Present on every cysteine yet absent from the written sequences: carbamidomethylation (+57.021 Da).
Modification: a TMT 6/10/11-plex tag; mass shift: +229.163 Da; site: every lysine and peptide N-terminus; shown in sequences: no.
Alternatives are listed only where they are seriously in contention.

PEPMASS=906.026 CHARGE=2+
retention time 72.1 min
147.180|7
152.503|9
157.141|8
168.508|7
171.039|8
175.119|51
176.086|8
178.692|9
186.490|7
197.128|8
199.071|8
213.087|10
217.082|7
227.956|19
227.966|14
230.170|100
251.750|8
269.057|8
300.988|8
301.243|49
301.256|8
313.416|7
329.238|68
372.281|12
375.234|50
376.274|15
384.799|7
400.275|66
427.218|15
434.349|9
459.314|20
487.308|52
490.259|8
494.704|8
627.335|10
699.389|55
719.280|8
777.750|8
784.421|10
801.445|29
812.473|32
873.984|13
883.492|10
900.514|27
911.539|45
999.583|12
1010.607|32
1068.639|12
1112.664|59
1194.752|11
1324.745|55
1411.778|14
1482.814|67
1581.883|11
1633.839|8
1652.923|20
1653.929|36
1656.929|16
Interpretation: VASPDIVVPTLDTVR
Probability correct: 0.99
Alternative assignments: none found
Modifications: only the fixed ones
Backbone bonds with an ion: 10 of 14
From protein: Dynein heavy chain, cytoplasmic (Dhc64C, P37276)
Position in protein: 2547-2561
Taxon: Drosophila melanogaster
Order not shown by the fragments: P4-D5, P9-L11, T13-V14
Fragment matches: {"175.119": "y1", "197.128": "int(VP)", "199.071": "int(DT-H2O)", "213.087": "int(PD)", "217.082": "int(DT)", "230.170": "intact tag", "301.243": "a1", "329.238": "b1", "372.281": "a2", "375.234": "y3", "400.275": "b2", "427.218": "int(PTLD)", "459.314": "a3", "487.308": "b3", "490.259": "y4", "627.335": "int(PTLDTV)", "699.389": "b5", "784.421": "y7-NH3", "801.445": "y7", "812.473": "b6", "883.492": "y8-NH3", "900.514": "y8", "911.539": "b7", "999.583": "y9", "1010.607": "b8", "1112.664": "y10", "1324.745": "y12", "1411.778": "y13", "1482.814": "y14"}

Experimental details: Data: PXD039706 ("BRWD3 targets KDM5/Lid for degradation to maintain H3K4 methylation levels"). Taxon: Drosophila melanogaster. Recorded for this sample: material: embryos; time: 18-24 h after egg laying; extract: anti-HA immunoprecipitation; mixed conditions: BRWD3-HA IP and Oregon-R control IP, 3 replicates each. The proteins underwent trypsin digestion. Spectra were acquired by HCD fragmentation; the instrument was Orbitrap Fusion.